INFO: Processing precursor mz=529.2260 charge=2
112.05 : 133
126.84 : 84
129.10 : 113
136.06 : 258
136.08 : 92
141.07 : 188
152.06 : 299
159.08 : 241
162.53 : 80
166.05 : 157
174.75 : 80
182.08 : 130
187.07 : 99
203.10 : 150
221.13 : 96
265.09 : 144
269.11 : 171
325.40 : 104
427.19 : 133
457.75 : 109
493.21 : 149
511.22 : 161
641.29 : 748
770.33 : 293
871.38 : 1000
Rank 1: GETESRESY
Estimated confidence: very strong
Lower-ranked matches: none close
Mods: none
Theoretical neutral mass: 1056.4360 Da
Mass error: +1.4 ppm
Cleavages seen: 5 of 8
Neutral mass: 1056.437 Da
Fragment annotation:
136.08 Imm-Y
159.08 a2+
182.08 y1+
187.07 b2+
269.11 y2+
427.19 y7-H2O++
641.29 y5+
770.33 y6+
871.38 y7+

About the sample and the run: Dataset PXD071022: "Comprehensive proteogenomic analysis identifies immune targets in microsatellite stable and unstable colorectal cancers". The origin of the sample is Homo sapiens. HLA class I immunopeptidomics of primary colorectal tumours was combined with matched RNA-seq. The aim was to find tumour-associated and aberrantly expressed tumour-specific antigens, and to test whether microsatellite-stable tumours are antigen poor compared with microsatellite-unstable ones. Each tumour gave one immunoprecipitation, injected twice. The sample: material: primary tumor tissue (rectum); clinical group: rectum adenocarcinoma; extract: HLA class I peptides (W6/32 immunoprecipitation). Which protease was used? None; the peptides were measured undigested. Run on Orbitrap Ascend.